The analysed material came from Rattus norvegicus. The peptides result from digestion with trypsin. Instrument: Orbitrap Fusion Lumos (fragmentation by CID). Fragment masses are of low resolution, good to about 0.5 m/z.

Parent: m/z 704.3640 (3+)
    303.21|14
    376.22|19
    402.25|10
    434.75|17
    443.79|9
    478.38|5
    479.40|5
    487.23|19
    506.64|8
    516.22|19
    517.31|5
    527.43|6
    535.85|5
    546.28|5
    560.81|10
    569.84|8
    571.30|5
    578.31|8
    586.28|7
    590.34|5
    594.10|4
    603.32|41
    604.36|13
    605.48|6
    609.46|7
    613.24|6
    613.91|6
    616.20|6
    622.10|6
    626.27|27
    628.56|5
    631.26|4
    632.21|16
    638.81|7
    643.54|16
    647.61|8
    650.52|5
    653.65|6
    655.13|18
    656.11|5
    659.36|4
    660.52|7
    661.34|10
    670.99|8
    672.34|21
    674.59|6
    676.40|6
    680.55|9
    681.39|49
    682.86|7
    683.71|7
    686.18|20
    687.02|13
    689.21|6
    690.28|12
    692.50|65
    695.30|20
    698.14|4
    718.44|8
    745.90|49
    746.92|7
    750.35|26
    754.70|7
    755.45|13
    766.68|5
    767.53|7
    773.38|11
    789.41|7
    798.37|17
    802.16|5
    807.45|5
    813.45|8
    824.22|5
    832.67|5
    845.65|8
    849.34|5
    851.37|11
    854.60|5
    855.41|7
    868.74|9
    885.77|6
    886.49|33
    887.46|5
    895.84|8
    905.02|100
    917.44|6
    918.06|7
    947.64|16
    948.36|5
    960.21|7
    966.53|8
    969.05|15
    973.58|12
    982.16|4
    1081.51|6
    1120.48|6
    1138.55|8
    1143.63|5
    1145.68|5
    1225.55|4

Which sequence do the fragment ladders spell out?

The neutral mass calculated from the precursor m/z 704.3640 and charge 3+ is 2110.070 Da.

y ladder (C-terminus first), start = water + proton (19.018):
y2 303.21: +284.19 = maybe F + H, or H + M(+15.99), or Q + R; order not shown
y3 402.25: +99.04 = V
y4 516.22: +113.97 = N
y5 603.32: +87.10 = S
y6 750.35: +147.03 = F
y7 851.37: +101.02 = T
y8 966.53: +115.16 = D
y9 1081.51: +114.98 = D
y10 1138.55: +57.04 = G
y11 1225.55: +87.00 = S
Beyond the last y ion, up to the whole peptide (MH+): 885.53 = a stretch that the mass alone does not identify

Stepping through the b ions from the N-terminus, beginning from a proton (1.007):
b? 571.30: +570.29 = a stretch that the mass alone does not identify
b? 672.34: +101.04 = T
b? 773.38: +101.04 = T
b? 886.49: +113.11 = L/I
b? 973.58: +87.09 = S
b? 1145.68: +172.10 = maybe A + T, or D + G; order not shown

Sequence with mass gaps: <570.29>TTLSGDDTFSNV<284.19>. L = Leu or Ile.

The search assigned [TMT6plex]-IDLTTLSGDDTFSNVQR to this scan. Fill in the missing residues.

[TMT6plex]-IDL weighs 570.358, for the gap of 570.29.
QR weighs 284.160, for the gap of 284.19.
Peptide mass: 2110.075 Da (calculated).

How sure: very strong, 99%
Labelled peaks:
303.21	y2
402.25	y3
516.22	y4
517.31	y4 isotope
560.81	y10-H2O++
569.84	y10++
571.30	b3
586.28	y5-NH3
603.32	y5
604.36	y5 isotope
613.24	y11++
672.34	b4
681.39	b11++
745.90	b12-H2O++
750.35	y6
755.45	b5-H2O
773.38	b5
798.37	b13++
851.37	y7
855.41	b14++
886.49	b6
887.46	b6 isotope
905.02	b15++
966.53	y8
969.05	b16++
973.58	b7
1081.51	y9
1138.55	y10
1145.68	b9
1225.55	y11